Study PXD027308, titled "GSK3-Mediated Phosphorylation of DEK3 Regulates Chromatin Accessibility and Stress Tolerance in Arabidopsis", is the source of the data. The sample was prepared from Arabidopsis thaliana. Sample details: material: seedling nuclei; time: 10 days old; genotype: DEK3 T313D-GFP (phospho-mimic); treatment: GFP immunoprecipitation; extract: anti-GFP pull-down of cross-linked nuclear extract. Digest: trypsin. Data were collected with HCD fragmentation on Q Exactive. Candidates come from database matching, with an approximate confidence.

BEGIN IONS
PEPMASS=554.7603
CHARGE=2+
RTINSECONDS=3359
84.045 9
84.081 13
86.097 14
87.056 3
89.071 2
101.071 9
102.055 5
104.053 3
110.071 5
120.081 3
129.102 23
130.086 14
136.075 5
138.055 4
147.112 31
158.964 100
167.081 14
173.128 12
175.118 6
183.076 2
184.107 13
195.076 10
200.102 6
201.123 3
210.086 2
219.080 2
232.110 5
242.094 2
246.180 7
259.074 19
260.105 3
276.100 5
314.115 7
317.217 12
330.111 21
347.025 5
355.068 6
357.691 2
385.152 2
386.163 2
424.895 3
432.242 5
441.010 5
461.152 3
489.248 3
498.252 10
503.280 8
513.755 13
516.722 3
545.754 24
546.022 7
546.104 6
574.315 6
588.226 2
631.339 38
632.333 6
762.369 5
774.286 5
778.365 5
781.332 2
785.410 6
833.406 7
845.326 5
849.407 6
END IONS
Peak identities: y1 +K = 147.11 | y2 +V = 246.18 | y3 +A = 317.22 | y4 +D = 432.24 | y5 +A = 503.28 | y6 +A = 574.32 | y7 +G = 631.34 | y9 +AM = 833.41 | b2 +QM[+15.9949] = 276.10 | y1-H2O = 129.10 | y1-NH3 = 130.09 | b2-NH3 = 259.07 | b3-NH3 = 330.11 | b4-NH3 = 461.15 | b6-H2O = 588.23 | b8-H2O = 774.29 | b9-H2O = 845.33 | a1 = 101.07 | prec-H2O++ = 545.75 | internal GAA = 200.10 | internal AMG = 260.11 | immonium Q-NH3 = 84.05 | immonium K-NH3 = 84.08 | immonium M = 104.05
Best candidate: QM[+15.9949]AMGAADAVK [70%]; QMAM[+15.9949]GAADAVK [25%]
The fragments leave the site open.
Neutral mass: 1107.506 Da